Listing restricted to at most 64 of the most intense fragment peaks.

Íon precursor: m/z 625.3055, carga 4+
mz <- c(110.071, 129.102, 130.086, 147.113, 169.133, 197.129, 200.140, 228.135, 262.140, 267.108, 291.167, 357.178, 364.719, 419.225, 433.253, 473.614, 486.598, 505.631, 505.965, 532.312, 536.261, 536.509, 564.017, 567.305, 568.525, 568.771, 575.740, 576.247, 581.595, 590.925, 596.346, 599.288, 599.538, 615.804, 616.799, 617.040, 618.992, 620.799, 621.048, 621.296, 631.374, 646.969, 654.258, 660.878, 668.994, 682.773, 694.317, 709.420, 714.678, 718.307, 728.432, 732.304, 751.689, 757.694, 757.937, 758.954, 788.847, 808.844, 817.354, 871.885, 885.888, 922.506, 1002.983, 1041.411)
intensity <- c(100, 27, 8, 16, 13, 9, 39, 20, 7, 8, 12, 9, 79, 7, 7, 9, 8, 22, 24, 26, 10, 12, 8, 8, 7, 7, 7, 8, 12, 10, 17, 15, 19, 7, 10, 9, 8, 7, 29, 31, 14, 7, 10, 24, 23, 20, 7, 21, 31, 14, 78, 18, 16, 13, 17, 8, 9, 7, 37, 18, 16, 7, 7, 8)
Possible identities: {"NLEHGC[Carbamidomethyl]ENSHEGVLGHPVIQSGK": 0.99}
Modifications: carbamidomethylation on C6 | Chemical formula: C104H164N34O36S | Precursor mass error: +6.4 ppm | Explained intensity: 75% | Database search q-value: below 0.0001 | Stretches of unproven order: N1-L2, G5-S9, S21-G22
Assignments: 110.071 immonium H | 129.102 y1-H2O | 130.086 y1-NH3 | 147.113 y1 | 169.133 int. PV-CO | 197.129 int. PV | 200.140 a2 | 228.135 b2 | 267.108 int. EH | 291.167 y3 | 357.178 b3 | 364.719 y7(2+) | 419.225 y4 | 433.253 y8(2+) | 486.598 y14(3+) | 532.312 y5 | 536.261 y20(4+) | 536.509 y20(4+) 13C | 568.525 y21(4+) | 568.771 y21(4+) 13C | 590.925 b16(3+) | 596.346 y12(2+) | 620.799 p-H2O(4+) | 621.048 p-NH3(4+) | 621.296 p-NH3(4+) 13C | 631.374 y6 | 654.258 b11(2+) | 660.878 y13(2+) | 668.994 y19(3+) | 682.773 b12(2+) | 714.678 y20(3+) | 728.432 y7 | 732.304 b13(2+) | 757.694 y21(3+) | 788.847 b14(2+) | 808.844 b15-NH3(2+) | 817.354 b15(2+) | 885.888 b16(2+) | 922.506 y9 | 1002.983 y19(2+) | 1041.411 b9

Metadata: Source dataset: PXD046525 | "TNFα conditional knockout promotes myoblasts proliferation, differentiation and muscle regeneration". In terms of species, the sample is from Mus musculus. Conditions of this sample: material: primary myoblasts; genotype: floxed control (Tnf flox); time: 2 days differentiation; extract: nuclear protein fraction. Digestion protease: trypsin. Which instrument and fragmentation? Orbitrap Exploris 480 and HCD.